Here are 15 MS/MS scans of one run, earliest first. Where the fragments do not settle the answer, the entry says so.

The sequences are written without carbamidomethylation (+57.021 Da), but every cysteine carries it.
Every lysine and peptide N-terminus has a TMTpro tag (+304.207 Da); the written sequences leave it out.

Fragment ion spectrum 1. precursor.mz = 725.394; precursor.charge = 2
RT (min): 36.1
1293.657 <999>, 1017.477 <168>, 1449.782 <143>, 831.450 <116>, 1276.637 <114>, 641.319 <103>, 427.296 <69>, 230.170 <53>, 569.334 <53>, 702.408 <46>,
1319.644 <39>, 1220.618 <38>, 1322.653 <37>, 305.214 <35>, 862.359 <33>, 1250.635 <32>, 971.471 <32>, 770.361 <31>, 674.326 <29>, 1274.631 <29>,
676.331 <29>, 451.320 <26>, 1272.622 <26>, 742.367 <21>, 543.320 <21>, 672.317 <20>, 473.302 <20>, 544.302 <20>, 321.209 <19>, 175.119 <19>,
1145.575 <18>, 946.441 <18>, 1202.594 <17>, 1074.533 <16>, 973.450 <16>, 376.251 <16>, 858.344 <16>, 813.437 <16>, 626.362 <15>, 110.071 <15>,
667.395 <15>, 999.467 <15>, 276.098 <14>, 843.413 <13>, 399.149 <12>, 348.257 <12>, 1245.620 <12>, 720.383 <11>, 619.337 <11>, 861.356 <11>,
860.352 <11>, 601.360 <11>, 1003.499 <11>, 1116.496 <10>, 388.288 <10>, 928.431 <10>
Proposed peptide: AAGDETGAK and a sodium ion in place of a proton (+21.982 Da), position not fixed by the fragments
Reliability: 0.40
Other possibilities: another sequence or form (0.60)
Ions assigned:
tag ion: 305.214
a1: 348.257
b1: 376.251
y1: 451.320
b4: 619.337
a5: 742.367
b5: 770.361
y5-H2O: 813.437
y5: 831.450
b7: 928.431
a8: 971.471
b8: 999.467
y7: 1003.499
y8: 1074.533
precursor: 1449.782

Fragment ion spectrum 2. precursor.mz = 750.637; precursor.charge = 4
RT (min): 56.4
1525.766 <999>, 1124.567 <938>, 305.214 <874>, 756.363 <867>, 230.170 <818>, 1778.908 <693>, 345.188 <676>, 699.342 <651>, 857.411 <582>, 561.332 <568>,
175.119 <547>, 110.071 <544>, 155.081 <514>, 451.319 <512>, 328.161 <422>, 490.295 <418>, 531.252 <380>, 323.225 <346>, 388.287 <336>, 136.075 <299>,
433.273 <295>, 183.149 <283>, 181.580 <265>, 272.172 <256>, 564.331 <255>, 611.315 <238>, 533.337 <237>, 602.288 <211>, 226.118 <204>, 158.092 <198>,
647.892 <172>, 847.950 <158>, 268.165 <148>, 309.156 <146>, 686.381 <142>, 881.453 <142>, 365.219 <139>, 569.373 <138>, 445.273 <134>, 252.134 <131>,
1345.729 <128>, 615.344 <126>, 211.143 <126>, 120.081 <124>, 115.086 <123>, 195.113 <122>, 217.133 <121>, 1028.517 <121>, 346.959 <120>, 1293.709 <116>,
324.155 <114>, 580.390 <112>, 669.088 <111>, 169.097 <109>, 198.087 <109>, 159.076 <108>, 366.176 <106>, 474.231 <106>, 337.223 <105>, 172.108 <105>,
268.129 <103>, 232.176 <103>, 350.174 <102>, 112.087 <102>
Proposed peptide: QGAP[+15.9949]GASGDRGPPGPVGPPGLTGPAGEP[+15.9949]GR
Reliability: 0.20
Other possibilities: QGAPGASGDRGPP[+15.9949]GPVGPPGLTGPAGEP[+15.9949]GR (0.15); another sequence or form (0.65)
Ions assigned (best match):
imm. R-NH3: 112.087
internal GP: 155.081
y1-NH3: 158.092
internal AS: 159.076
internal PA: 169.097
y1: 175.119
internal PP: 195.113
internal GPA: 226.118
internal GPP: 252.134
internal PGL: 268.165
tag ion: 305.214
internal GPPG: 309.156
y3-NH3: 328.161
y3: 345.188
y7²⁺: 350.174
internal PPGL: 365.219
b1: 433.273
y4: 474.231
b2: 490.295
y5: 531.252
a3: 533.337
b3: 561.332
y6: 602.288
y13²⁺: 611.315
y7: 699.342
y8: 756.363
y9: 857.411
b17-NH3²⁺: 881.453
y12: 1124.567
b14: 1525.766
b17: 1778.908

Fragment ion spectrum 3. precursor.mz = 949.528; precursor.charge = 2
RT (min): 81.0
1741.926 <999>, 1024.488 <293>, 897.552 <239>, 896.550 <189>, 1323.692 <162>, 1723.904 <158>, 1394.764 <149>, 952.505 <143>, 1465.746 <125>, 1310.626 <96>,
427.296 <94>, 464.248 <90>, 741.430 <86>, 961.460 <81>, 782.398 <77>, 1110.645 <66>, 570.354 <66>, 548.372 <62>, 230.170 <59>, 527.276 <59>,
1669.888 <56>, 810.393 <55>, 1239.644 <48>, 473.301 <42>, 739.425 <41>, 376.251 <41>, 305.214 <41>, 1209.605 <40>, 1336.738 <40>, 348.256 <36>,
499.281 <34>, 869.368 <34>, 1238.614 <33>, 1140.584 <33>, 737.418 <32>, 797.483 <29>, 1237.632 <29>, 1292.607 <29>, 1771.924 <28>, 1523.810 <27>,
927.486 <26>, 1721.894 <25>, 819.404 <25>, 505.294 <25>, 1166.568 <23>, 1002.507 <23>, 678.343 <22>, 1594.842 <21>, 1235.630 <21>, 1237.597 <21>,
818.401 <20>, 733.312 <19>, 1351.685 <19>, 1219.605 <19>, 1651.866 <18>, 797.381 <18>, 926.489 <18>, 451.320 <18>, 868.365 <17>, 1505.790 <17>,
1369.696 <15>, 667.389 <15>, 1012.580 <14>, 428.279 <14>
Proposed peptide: none found

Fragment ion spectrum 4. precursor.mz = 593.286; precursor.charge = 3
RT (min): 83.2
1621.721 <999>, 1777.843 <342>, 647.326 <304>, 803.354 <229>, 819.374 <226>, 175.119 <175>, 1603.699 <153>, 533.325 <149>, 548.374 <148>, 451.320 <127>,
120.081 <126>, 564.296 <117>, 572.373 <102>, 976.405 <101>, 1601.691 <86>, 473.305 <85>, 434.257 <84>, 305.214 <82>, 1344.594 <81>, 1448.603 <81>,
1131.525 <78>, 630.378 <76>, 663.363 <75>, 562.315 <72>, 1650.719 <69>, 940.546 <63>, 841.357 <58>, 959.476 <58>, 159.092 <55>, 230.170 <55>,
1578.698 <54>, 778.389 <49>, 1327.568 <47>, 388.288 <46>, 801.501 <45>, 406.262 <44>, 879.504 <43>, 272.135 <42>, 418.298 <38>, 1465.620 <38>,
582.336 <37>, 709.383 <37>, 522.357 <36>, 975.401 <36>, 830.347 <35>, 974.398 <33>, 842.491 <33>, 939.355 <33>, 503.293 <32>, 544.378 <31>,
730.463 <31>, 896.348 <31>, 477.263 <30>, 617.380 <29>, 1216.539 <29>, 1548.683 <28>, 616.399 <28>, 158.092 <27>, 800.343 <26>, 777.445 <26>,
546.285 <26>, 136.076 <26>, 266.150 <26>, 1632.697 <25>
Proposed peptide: EQFLDGDAWTNR + a sodium ion in place of a proton (+21.982 Da) (site open)
Reliability: 0.90
Protein's organism: Mus musculus
Ions assigned:
imm. F: 120.081
y1-NH3: 158.092
imm. W: 159.092
y1: 175.119
y2-NH3: 272.135
tag ion: 305.214
a1: 406.262
b1: 434.257
b2: 562.315
y5: 647.326
b3: 709.383
y7: 819.374
y8-NH3: 939.355
b5: 959.476
b7: 1131.525
y10: 1216.539
y11-NH3: 1327.568
y11: 1344.594
precursor: 1777.843

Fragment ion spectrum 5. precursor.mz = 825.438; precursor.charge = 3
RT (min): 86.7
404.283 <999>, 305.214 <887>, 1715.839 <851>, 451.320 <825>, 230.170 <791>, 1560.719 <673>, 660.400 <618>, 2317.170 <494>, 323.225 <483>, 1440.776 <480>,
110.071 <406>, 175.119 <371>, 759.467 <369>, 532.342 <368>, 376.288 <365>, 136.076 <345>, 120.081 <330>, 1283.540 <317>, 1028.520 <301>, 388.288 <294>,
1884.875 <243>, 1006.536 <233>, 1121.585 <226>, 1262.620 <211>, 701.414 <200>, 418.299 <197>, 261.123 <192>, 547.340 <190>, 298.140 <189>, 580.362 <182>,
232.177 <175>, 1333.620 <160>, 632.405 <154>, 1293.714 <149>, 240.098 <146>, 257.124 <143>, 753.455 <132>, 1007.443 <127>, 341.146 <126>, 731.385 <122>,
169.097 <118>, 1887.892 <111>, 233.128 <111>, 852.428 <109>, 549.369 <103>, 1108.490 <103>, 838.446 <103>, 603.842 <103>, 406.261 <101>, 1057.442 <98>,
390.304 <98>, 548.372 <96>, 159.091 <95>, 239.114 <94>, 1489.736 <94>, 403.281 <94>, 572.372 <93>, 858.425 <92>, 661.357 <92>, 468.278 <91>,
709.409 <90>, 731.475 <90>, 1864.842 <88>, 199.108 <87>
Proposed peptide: VQQVPENISFPAEEEK and a sodium ion in place of a proton (+21.982 Da), position not fixed by the fragments
Reliability: 0.90
Protein's organism: Mus musculus
Ions assigned:
imm. F: 120.081
internal PAE: 298.140
tag ion: 305.214
internal PEN: 341.146
a1: 376.288
b1: 404.283
y1: 451.320
b2: 532.342
y2: 580.362
a3: 632.405
b3: 660.400
y3: 731.385
a4: 731.475
b4: 759.467
y12²⁺: 858.425
y6: 1028.520
y8: 1262.620
y10: 1489.736
y12: 1715.839

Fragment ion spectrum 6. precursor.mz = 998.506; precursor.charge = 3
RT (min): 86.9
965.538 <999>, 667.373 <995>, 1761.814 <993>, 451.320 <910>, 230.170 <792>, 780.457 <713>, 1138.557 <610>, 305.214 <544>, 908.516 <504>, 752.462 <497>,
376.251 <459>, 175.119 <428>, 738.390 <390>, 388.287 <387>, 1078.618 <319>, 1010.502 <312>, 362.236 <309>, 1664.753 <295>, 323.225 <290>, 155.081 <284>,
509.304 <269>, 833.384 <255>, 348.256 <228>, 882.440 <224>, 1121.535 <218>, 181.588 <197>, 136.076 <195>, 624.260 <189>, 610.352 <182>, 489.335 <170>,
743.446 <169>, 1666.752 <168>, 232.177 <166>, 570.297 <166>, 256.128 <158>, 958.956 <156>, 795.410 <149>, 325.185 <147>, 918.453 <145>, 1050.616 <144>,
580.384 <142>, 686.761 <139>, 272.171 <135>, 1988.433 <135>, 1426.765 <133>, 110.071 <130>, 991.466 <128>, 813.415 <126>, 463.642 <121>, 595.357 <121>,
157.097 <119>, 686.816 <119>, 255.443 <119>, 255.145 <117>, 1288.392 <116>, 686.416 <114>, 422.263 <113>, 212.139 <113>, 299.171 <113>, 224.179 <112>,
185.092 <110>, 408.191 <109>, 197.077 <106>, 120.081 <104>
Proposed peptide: GFTGLQGLPGPP[+15.9949]GPSGDQGASGPAGPSGPR
Reliability: 0.55
Other possibilities: GFTGLQGLP[+15.9949]GPPGPSGDQGASGPAGPSGPR (0.10); another sequence or form (0.35)
Ions assigned (best match):
imm. F: 120.081
internal PG: 155.081
internal PS-CO: 157.097
y1: 175.119
internal PS: 185.092
y2-NH3: 255.145
y2: 272.171
internal GLQ: 299.171
tag ion: 305.214
internal GLPG: 325.185
b1: 362.236
b2: 509.304
y6: 570.297
b3: 610.352
b4: 667.373
y8: 738.390
a5: 752.462
b5: 780.457
y9: 795.410
y10: 882.440
b6: 908.516
b7: 965.538
y12: 1010.502
b8: 1078.618
y13-NH3: 1121.535
y13: 1138.557
y19: 1664.753
y20: 1761.814

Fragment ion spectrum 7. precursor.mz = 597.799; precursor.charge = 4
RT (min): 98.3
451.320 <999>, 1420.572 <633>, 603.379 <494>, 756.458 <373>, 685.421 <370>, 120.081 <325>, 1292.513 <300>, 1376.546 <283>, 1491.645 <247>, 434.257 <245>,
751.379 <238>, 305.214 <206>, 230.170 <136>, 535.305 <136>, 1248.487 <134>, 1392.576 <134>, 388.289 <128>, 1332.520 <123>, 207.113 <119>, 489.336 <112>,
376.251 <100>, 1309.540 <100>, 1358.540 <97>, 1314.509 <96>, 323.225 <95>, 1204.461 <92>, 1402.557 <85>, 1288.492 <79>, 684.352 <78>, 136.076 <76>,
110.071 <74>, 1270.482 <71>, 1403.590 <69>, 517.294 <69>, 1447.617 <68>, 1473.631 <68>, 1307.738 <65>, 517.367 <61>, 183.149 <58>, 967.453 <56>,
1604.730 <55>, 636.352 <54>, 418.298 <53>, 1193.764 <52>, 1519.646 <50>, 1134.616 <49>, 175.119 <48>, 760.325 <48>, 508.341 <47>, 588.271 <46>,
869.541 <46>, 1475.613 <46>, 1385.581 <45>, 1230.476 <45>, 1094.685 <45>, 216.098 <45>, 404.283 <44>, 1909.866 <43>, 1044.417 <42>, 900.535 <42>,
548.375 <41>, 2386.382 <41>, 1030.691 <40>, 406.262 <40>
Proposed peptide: ETTDTDTADQVIASFK with a calcium ion in place of two protons (+37.947 Da) (unlocalised)
Reliability: 0.90
Protein's organism: Mus musculus
Ions assigned:
imm. F: 120.081
tag ion: 305.214
a1: 406.262
b1: 434.257
y1: 451.320
b2-H2O: 517.294
b2: 535.305
b3: 636.352
y3: 685.421
b4: 751.379
y4: 756.458
y5: 869.541
b6: 967.453
b9: 1292.513
a10: 1392.576
b10-H2O: 1402.557
b10: 1420.572
a11: 1491.645
b11: 1519.646

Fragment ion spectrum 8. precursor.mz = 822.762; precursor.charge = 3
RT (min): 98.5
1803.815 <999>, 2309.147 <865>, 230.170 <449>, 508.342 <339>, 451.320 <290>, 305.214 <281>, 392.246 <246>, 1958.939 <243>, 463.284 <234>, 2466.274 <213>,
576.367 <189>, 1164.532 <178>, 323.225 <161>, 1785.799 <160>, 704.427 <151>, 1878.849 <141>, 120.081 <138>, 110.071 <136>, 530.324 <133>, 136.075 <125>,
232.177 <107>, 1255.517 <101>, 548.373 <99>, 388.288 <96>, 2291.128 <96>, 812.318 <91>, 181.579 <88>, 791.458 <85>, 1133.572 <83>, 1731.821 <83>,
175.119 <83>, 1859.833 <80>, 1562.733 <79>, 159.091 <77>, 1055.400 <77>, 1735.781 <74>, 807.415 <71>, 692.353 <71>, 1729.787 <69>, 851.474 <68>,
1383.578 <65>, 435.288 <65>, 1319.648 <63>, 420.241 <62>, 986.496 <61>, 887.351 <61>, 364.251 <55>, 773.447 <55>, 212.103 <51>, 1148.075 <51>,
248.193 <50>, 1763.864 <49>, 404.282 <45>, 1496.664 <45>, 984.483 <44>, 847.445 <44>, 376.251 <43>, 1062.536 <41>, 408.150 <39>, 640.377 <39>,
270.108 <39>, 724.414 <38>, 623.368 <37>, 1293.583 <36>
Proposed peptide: unidentified

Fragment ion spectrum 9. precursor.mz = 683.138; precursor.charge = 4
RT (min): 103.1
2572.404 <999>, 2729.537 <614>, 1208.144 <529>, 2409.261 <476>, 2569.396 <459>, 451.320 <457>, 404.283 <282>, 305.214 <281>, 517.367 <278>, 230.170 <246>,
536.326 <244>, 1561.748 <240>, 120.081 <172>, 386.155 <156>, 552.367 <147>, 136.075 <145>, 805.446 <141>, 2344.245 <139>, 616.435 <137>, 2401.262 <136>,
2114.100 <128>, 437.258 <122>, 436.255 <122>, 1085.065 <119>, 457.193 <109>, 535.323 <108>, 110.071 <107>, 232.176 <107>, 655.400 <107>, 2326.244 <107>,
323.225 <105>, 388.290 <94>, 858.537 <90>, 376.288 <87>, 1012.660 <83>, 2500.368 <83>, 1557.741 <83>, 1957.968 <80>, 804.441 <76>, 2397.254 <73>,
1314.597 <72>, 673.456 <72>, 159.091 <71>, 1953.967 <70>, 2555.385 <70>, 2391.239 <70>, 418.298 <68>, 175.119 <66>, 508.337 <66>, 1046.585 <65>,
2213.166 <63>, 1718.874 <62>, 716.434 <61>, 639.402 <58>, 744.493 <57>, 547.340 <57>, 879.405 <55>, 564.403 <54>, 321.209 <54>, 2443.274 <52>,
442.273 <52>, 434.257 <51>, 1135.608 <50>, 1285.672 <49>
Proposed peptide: VLVGANFEEVAFDEKK, carrying a sodium ion in place of a proton (+21.982 Da) at an undetermined site
Reliability: 0.90
Protein's organism: Mus musculus
Ions assigned:
imm. F: 120.081
tag ion: 305.214
a1: 376.288
b1: 404.283
y1: 451.320
b2: 517.367
b3: 616.435
b4: 673.456
b5: 744.493
b6: 858.537
y3: 1012.660
b9: 1285.672
y13: 2114.100
y14: 2213.166
y15: 2326.244
precursor: 2729.537

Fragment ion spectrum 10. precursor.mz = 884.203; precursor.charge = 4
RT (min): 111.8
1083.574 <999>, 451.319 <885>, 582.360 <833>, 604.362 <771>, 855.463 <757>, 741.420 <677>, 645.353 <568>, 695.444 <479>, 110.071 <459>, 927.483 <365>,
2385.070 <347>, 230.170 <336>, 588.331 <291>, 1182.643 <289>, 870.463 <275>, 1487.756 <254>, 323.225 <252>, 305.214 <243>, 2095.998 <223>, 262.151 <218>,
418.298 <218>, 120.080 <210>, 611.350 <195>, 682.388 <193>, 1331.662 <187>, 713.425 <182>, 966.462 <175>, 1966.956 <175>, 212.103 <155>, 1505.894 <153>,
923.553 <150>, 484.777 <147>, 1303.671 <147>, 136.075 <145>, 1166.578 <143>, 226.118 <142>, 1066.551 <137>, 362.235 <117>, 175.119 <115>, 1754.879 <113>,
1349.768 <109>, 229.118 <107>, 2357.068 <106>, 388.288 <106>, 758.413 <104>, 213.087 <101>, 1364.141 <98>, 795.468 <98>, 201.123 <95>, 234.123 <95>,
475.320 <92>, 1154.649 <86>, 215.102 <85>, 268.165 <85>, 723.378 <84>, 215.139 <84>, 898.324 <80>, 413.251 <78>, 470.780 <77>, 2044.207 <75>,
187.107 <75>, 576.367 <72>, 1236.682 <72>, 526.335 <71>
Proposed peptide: GPEGPQGPP[+15.9949]GHVGPP[+15.9949]GPDECEILDIIMK
Reliability: 0.60
Other possibilities: another sequence or form (0.40)
Ions assigned:
imm. H: 110.071
tag ion: 305.214
b1: 362.235
y1: 451.319
y2: 582.360
b3: 588.331
b4: 645.353
y3: 695.444
b6: 870.463
y5: 923.553
b7: 927.483
a11: 1303.671
b11: 1331.662
b13: 1487.756
b16: 1754.879
b18: 1966.956
b19: 2095.998
a21: 2357.068
b21: 2385.070

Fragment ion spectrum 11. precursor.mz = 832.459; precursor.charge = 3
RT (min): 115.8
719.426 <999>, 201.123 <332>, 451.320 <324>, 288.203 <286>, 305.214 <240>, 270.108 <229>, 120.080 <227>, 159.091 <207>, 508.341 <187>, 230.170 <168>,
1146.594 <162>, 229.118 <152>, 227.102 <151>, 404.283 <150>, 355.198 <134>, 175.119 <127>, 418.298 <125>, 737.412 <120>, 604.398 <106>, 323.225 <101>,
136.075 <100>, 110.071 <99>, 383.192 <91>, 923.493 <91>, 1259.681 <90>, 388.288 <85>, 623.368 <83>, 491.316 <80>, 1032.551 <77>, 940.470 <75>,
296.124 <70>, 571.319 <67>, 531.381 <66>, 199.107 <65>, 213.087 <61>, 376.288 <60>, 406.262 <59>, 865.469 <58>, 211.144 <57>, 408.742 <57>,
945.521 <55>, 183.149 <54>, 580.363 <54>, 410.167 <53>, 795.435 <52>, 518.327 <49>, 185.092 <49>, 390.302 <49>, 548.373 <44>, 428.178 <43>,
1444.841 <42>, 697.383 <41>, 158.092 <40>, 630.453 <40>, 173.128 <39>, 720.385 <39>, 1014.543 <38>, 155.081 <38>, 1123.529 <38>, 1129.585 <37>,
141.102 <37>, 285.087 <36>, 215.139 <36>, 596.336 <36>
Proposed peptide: VSIDPESNIISIWNN[+0.9840]GK
Reliability: 0.99
Modified residues: deamidation on N15 | Monoisotopic mass: 2494.3564 Da | Protein's organism: Mus musculus
Ions assigned:
imm. W: 159.091
internal SI-CO: 173.128
internal DP-CO: 185.092
internal PE-CO: 199.107
internal SI: 201.123
internal DP: 213.087
internal PE: 227.102
internal ID: 229.118
tag ion: 305.214
a1: 376.288
b1: 404.283
internal PESN: 428.178
y1: 451.320
b2: 491.316
y2: 508.341
b3: 604.398
y3: 623.368
b4: 719.426
y4-NH3: 720.385
y4: 737.412
y5: 923.493
b6: 945.521
b7-H2O: 1014.543
b7: 1032.551
b8: 1146.594
b9: 1259.681

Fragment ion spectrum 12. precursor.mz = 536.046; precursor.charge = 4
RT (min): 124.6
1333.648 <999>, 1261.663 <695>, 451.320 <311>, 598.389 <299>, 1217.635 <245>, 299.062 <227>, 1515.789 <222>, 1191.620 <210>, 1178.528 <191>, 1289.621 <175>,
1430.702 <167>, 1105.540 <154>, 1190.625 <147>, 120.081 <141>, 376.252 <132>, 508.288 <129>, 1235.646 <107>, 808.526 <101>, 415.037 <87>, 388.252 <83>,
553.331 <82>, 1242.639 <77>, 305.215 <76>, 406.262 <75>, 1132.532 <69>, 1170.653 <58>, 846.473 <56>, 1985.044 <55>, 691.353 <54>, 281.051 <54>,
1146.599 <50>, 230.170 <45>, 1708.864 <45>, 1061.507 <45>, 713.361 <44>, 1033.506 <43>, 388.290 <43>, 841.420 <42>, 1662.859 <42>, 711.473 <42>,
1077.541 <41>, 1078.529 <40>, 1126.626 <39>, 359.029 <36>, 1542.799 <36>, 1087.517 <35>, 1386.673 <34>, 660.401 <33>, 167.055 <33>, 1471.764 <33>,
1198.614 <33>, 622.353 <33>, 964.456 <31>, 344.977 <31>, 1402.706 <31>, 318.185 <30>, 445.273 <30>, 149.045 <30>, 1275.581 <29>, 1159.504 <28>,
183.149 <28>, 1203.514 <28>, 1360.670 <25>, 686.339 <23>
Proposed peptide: TFCQLILDPIFK with a calcium ion in place of two protons (+37.947 Da) (unlocalised)
Reliability: 0.90
Protein's organism: Mus musculus
Ions assigned:
imm. F: 120.081
tag ion: 305.215
b1: 406.262
y1: 451.320
b2: 553.331
y2: 598.389
y3: 711.473
b3: 713.361
y4: 808.526
b4: 841.420
b8: 1333.648
a9: 1402.706
b9: 1430.702

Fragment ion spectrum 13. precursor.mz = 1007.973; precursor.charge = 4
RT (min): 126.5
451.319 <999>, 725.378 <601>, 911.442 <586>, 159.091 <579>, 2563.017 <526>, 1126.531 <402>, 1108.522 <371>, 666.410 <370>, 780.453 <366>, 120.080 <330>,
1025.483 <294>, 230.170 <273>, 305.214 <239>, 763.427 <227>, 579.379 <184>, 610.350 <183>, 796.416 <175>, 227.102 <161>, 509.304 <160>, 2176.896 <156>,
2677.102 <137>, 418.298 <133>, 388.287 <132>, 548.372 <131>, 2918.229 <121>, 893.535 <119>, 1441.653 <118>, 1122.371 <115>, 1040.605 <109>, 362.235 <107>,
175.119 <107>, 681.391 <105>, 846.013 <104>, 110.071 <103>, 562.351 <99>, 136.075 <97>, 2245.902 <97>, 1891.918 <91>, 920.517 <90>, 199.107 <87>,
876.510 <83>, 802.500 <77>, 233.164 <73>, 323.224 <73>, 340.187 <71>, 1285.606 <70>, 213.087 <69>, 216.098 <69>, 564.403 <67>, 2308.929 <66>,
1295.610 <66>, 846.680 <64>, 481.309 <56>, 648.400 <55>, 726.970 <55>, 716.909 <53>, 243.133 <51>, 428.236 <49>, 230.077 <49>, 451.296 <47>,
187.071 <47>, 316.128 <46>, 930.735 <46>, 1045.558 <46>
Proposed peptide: GFTDADNTWEPEENLDCPELIEAFLNSQK plus a calcium ion in place of two protons (+37.947 Da), site not determined
Reliability: 0.90
Protein's organism: Mus musculus
Ions assigned:
imm. F: 120.080
imm. W: 159.091
internal DA: 187.071
internal EP-CO: 199.107
internal NT: 216.098
internal EP: 227.102
internal DN: 230.077
internal EL: 243.133
tag ion: 305.214
internal WE: 316.128
internal PEL: 340.187
b1: 362.235
y1: 451.319
a2: 481.309
b2: 509.304
y2-NH3: 562.351
y2: 579.379
b3: 610.350
y3-H2O: 648.400
y3: 666.410
b4: 725.378
y4-NH3: 763.427
y4: 780.453
b5: 796.416
y5-NH3: 876.510
y5: 893.535
b6: 911.442
b7: 1025.483
y6: 1040.605
b8-H2O: 1108.522
b8: 1126.531
y19-H2O²⁺: 1285.606
b10: 1441.653
b16: 2176.896
b19: 2563.017
b22: 2918.229

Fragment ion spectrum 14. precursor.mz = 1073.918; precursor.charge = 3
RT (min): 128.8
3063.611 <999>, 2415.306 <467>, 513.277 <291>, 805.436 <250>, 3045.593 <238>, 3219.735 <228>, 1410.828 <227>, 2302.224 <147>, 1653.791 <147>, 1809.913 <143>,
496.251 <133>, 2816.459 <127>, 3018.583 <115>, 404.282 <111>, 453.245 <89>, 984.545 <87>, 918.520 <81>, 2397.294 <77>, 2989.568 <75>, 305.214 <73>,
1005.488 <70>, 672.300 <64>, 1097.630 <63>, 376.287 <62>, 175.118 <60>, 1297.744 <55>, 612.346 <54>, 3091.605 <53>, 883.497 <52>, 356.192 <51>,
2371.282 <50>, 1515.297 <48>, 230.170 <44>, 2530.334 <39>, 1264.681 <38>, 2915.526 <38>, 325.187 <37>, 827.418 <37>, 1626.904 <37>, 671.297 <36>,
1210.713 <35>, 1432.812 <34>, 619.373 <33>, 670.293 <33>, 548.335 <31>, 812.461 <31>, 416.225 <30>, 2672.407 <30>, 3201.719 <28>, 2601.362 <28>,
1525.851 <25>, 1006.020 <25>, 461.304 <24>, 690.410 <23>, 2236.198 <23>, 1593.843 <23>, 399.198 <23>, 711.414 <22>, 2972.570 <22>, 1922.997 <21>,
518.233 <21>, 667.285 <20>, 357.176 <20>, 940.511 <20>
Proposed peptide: VGSAADIPINISETDLSLLTATVVPPSGR and a sodium ion in place of a proton (+21.982 Da), position not fixed by the fragments
Reliability: 0.90
Protein's organism: Mus musculus
Ions assigned:
y1: 175.118
tag ion: 305.214
internal PIN: 325.187
a1: 376.287
y4-NH3: 399.198
b1: 404.282
y4: 416.225
b2: 461.304
y5-NH3: 496.251
y5: 513.277
b3: 548.335
y6: 612.346
b4: 619.373
b5: 690.410
y7: 711.414
b6: 805.436
y8: 812.461
y9: 883.497
b7: 918.520
y10: 984.545
y11: 1097.630
y12: 1210.713
y13: 1297.744
y14: 1410.828
y15: 1525.851
b13: 1593.843
y16: 1626.904
b15: 1809.913
b16: 1922.997
b19: 2236.198
y22: 2302.224
y23-H2O: 2397.294
y23: 2415.306
y24: 2530.334
y25: 2601.362
y26: 2672.407
y28: 2816.459
precursor: 3219.735

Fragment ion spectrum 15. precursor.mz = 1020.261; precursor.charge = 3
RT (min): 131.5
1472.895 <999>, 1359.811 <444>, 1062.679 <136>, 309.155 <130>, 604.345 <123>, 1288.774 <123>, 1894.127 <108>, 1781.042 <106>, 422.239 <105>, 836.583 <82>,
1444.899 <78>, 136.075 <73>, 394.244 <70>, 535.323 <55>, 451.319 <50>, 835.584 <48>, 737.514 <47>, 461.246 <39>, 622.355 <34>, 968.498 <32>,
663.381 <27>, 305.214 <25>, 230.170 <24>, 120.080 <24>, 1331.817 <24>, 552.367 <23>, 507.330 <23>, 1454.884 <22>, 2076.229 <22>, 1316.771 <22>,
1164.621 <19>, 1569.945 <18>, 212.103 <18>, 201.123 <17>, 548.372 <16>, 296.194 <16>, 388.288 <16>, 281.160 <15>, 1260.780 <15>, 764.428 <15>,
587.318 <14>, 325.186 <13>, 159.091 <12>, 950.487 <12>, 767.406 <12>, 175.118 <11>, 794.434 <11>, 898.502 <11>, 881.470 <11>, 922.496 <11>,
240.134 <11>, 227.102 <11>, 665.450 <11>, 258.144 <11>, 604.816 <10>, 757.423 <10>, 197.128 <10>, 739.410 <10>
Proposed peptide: KVPEPEAIPPNILSYLVTGISVN
Reliability: 0.90
Modified residues: only the fixed ones | Monoisotopic mass: 3057.7611 Da | Protein's organism: Mus musculus
Ions assigned:
imm. Y: 136.075
internal VP: 197.128
internal LS: 201.123
internal PN: 212.103
internal PE: 227.102
internal VTG-H2O: 240.134
internal VTG: 258.144
tag ion: 305.214
internal PPN: 309.155
internal PNI: 325.186
internal IPPN: 422.239
internal PPNIL: 535.323
internal PPNILS: 622.355
b1: 737.514
b2: 836.583
b4: 1062.679
a6: 1260.780
b6: 1288.774
a7: 1331.817
b7: 1359.811
a8: 1444.899
b8-H2O: 1454.884
b8: 1472.895
b9: 1569.945
b11: 1781.042
b12: 1894.127
b14-H2O: 2076.229

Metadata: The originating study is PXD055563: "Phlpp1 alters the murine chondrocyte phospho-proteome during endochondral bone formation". Biological source: Mus musculus. Recorded for this sample: material: chondrocytes; extract: total protein (unenriched); fraction: 08. Digested with trypsin. Run on Orbitrap Fusion Lumos.